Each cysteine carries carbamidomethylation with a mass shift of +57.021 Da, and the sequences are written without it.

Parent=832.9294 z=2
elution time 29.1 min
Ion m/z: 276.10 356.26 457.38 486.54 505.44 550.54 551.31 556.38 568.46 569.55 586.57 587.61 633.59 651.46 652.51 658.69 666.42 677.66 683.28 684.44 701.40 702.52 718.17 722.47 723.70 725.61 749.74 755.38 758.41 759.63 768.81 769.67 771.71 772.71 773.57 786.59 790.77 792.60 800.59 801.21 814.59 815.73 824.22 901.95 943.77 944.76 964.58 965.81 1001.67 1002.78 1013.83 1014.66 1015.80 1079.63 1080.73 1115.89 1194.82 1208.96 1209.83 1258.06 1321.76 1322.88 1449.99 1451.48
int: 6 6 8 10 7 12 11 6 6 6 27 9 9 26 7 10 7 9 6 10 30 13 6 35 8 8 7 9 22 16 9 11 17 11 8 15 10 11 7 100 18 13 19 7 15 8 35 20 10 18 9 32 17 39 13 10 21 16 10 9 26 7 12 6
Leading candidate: SKQLEDELATM(ox)QKK
Confidence: very strong, 99%
PTMs: oxidation on M11
Formula: C69H121N19O26S
Precursor error: -0.5 ppm
Matched intensity: 37%
Backbone bonds with an ion: 8 of 13
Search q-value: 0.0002
Protein match: Tropomyosin alpha-3 chain (Tpm3, P21107)
Residues: 37-50
Annotation: b4+ at 457.38; y4+ at 550.54; b5-H2O+ at 568.46; b5-NH3+ at 569.55; y5+ at 651.46; y5+ iso1 at 652.51; b6-NH3+ at 684.44; b6+ at 701.40; b6+ iso1 at 702.52; y6+ at 722.47; y12++ at 725.61; precursor-H2O++ at 824.22; y8+ at 964.58; b9+ at 1014.66; b9+ iso1 at 1015.80; y9+ at 1079.63; y9+ iso1 at 1080.73; y11+ at 1321.76; y11+ iso1 at 1322.88

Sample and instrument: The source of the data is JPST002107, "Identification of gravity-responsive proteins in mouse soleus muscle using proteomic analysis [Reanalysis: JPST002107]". Sample species: Mus musculus. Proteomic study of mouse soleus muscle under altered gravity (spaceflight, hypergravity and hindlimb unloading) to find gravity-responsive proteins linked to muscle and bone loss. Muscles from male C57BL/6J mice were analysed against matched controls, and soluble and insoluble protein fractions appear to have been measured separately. Peptides were produced with trypsin as the protease. Mass spectrometer LTQ Orbitrap Elite, fragmentation CID. Fragment masses are of low resolution, good to about 0.5 m/z.